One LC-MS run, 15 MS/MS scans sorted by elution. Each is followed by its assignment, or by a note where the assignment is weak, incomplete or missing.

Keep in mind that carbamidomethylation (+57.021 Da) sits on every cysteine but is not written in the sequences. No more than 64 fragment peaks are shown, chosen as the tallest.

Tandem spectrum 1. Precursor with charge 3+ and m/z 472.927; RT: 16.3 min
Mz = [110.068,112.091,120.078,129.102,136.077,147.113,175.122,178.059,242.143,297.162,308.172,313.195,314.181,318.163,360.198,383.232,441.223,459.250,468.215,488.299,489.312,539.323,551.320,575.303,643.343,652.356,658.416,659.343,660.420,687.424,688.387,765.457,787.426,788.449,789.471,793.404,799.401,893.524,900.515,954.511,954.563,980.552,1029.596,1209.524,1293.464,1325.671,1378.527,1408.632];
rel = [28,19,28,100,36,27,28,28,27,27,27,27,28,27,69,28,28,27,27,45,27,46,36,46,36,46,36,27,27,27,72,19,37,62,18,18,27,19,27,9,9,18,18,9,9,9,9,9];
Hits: not identified

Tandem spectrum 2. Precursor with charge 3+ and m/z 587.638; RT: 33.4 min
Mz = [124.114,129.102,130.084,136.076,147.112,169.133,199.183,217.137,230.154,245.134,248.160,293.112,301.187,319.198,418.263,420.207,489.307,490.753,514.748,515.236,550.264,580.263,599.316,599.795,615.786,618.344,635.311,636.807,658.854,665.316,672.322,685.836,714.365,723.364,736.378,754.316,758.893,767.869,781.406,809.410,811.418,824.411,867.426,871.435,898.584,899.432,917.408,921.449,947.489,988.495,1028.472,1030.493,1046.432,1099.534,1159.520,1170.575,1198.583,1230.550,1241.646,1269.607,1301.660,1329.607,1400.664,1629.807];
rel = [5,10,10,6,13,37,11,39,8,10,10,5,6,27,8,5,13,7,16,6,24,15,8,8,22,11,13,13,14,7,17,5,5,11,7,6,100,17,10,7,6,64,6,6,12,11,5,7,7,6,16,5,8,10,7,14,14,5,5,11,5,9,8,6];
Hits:
#1 IMAEIREHYEAVATK: 95%
Explained peaks: y1 +K 147.11, y2 +T 248.16, y3 +A 319.20, y4 +V 418.26, y5 +A 489.31, y6 +E 618.34, y7 +Y 781.41, y11++ 658.85, y12++ +E 723.36, y13++ +A 758.89, y14++ +M 824.41, b2 +IM 245.13, b8++ 490.75, b10++ +YE 636.81, b11++ +A 672.32, y1-H2O 129.10, y2-H2O 230.15, y3-H2O 301.19, y9-NH3 1030.49, y12-H2O++ 714.37, y14-H2O 1629.81, a2 217.14, int YE 293.11, imm(Y) 136.08

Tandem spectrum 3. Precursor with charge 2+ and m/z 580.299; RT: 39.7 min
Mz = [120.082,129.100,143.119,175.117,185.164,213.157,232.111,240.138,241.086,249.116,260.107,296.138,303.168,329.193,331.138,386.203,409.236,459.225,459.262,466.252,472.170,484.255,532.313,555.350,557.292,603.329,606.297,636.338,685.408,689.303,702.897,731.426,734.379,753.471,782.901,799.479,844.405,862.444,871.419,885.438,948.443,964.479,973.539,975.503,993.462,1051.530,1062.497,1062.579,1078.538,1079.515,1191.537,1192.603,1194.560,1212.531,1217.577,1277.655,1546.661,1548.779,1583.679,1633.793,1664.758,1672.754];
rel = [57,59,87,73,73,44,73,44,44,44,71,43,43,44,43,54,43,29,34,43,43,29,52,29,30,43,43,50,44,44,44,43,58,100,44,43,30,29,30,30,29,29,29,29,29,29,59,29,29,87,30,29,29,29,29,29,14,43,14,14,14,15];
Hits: unidentified

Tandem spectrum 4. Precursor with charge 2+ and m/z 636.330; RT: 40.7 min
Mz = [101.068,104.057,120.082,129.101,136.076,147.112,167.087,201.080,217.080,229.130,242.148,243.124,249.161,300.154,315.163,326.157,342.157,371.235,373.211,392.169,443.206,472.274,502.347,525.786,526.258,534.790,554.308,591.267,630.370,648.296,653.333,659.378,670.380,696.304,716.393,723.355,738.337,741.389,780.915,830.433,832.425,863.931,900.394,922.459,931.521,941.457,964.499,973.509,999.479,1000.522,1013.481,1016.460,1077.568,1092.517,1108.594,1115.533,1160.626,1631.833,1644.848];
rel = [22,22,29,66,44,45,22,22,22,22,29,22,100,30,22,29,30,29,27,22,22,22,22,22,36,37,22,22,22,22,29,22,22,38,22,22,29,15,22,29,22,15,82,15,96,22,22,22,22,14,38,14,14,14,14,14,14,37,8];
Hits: unidentified

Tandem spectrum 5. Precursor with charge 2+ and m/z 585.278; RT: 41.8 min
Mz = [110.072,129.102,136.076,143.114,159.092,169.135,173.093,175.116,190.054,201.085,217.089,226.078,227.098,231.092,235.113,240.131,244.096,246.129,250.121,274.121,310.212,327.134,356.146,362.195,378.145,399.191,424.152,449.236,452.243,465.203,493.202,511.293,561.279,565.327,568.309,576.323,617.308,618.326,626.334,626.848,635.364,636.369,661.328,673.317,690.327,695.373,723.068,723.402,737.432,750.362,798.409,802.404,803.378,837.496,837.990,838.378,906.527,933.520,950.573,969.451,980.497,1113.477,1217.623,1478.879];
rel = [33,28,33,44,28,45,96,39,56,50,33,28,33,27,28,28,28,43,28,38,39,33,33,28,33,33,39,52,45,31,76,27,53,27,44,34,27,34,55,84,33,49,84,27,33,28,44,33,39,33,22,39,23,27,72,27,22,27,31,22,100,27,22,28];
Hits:
#1 (+42.01)-M(+15.99)NETAISFAK: 55%
#2 something unlisted: 45%
Explained peaks: y4 452.24, y5 +I 565.33, y6 +A 636.37, y7 +T 737.43, y9 +NE 980.50, b1 +(+42.01)-M(+15.99) 190.05, y1-H2O 129.10

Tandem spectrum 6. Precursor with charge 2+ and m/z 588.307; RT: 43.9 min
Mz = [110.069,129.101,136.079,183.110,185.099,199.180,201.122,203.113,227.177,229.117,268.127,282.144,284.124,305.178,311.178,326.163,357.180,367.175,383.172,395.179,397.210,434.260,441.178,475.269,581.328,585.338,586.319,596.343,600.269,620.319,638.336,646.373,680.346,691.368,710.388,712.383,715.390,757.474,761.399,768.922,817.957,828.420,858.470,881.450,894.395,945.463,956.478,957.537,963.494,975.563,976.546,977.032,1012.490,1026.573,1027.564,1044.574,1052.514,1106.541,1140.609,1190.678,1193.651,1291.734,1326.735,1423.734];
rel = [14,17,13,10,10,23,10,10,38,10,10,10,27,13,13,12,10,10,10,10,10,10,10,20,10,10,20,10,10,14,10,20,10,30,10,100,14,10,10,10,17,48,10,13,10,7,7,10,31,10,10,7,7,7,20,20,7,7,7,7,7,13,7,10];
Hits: not identified

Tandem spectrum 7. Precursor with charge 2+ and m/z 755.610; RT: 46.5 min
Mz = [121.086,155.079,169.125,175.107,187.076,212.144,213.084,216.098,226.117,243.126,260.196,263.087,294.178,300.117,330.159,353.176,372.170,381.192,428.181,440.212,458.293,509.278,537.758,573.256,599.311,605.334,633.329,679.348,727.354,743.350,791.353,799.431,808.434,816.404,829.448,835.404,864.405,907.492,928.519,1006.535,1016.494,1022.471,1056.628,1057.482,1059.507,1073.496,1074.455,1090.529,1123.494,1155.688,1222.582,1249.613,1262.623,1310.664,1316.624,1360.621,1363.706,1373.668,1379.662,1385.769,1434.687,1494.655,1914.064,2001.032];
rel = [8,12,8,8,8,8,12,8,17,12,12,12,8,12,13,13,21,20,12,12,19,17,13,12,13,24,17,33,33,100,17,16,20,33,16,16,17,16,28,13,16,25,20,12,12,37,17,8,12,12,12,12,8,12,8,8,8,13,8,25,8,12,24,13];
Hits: no confident match

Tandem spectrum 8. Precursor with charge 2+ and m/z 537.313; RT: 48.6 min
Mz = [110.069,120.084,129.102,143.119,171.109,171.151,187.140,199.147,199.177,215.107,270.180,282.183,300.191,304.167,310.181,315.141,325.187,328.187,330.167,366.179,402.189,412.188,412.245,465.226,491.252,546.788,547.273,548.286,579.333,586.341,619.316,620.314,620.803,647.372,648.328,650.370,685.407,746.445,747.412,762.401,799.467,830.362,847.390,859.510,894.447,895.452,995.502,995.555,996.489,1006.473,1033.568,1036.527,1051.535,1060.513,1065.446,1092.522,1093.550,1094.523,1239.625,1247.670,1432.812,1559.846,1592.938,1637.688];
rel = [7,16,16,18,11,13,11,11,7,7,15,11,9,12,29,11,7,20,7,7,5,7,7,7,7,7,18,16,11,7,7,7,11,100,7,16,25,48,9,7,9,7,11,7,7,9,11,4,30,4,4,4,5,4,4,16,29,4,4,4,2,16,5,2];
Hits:
#1 (+42.01)-ATLVGGTSVVK: 60%
#2 something unlisted: 40%
Explained peaks: y7 647.37, y8 +V 746.45, y9 +L 859.51, b3 +(+42.01)-ATL 328.19, y1-H2O 129.10, b3-H2O 310.18, a3 300.19, int LVG 270.18

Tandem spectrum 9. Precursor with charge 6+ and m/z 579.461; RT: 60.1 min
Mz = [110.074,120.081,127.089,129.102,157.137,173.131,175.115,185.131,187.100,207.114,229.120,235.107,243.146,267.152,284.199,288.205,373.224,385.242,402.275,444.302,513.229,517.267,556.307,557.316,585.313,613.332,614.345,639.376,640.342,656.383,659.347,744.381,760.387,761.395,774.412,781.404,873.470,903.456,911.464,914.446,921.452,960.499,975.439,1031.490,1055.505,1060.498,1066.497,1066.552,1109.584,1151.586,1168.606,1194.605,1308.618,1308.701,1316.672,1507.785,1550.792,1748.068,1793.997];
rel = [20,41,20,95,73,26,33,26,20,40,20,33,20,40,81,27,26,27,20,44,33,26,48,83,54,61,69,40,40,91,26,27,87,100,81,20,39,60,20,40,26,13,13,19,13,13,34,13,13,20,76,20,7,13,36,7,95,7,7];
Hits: not identified

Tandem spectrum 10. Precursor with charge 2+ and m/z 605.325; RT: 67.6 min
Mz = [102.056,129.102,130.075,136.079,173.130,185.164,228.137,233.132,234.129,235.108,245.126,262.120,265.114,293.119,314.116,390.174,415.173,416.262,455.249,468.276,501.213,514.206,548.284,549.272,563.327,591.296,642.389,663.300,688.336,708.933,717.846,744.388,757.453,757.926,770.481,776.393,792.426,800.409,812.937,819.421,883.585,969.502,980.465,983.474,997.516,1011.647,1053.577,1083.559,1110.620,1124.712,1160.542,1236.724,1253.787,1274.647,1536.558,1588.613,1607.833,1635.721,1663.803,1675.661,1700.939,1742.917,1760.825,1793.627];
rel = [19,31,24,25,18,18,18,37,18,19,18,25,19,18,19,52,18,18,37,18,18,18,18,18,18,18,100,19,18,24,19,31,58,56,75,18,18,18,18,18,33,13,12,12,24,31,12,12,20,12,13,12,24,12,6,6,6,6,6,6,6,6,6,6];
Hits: none found

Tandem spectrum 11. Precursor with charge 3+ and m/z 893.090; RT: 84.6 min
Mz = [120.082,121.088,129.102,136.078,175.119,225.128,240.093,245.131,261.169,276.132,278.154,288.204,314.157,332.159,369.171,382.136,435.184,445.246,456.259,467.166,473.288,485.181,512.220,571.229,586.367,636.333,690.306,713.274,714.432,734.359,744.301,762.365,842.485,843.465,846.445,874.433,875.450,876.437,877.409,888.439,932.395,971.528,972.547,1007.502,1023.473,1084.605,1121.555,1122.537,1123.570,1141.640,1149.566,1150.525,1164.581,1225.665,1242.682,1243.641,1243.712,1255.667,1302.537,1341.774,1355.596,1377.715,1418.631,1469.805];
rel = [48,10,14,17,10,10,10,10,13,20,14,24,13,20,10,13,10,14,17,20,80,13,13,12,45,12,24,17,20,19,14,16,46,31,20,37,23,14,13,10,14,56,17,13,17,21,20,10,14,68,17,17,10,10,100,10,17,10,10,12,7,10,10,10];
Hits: unassigned

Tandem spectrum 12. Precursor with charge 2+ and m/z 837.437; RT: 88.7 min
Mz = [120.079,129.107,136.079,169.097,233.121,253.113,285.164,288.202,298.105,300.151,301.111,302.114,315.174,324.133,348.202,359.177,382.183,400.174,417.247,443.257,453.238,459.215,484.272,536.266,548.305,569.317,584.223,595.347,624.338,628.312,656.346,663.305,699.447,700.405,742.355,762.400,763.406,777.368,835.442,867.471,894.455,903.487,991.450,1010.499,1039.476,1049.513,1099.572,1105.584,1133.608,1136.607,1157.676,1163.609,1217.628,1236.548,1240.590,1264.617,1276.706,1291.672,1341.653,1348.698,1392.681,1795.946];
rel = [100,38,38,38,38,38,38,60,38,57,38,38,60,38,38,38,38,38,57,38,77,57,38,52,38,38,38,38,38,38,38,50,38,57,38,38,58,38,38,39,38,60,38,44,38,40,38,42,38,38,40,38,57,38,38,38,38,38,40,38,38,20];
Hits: none found

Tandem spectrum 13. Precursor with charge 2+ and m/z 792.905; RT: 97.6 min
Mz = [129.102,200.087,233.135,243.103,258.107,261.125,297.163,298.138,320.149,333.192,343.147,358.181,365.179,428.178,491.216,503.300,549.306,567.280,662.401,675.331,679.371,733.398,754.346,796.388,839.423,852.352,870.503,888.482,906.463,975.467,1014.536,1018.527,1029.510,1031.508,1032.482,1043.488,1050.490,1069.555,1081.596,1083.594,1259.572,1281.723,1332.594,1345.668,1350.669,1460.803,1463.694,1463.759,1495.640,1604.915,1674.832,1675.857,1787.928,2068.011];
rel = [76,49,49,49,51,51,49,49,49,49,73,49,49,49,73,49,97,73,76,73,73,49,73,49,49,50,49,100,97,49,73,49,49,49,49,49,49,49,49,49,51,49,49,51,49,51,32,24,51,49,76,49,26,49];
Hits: no confident match

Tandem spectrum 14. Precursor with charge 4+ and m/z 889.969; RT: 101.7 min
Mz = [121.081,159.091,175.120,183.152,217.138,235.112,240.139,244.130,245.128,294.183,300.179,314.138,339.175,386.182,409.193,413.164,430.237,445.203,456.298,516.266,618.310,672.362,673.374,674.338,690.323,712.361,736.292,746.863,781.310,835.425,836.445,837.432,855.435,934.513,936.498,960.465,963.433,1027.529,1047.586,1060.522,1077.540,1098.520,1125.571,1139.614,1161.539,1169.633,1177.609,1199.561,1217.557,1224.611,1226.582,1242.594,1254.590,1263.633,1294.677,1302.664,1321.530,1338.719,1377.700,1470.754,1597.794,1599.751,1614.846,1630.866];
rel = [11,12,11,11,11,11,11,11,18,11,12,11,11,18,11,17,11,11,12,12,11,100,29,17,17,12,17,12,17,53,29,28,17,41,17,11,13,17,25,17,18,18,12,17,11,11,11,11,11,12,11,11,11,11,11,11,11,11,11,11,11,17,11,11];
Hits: not identified

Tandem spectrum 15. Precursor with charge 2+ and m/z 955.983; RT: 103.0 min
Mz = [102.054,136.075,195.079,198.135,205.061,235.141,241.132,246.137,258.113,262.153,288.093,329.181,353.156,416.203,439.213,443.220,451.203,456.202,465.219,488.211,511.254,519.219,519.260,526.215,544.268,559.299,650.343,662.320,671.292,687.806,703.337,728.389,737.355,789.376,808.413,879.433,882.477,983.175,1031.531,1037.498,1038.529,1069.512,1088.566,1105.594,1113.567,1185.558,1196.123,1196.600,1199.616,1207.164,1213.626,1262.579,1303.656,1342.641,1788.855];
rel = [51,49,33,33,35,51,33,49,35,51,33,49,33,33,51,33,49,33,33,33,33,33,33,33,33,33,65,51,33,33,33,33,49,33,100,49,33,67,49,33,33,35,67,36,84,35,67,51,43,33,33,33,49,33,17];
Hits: no reliable match

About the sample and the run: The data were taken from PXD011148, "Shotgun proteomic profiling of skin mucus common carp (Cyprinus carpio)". Species sampled: Cyprinus carpio. For digestion, trypsin was used. What were the spectra measured on? TripleTOF 5600.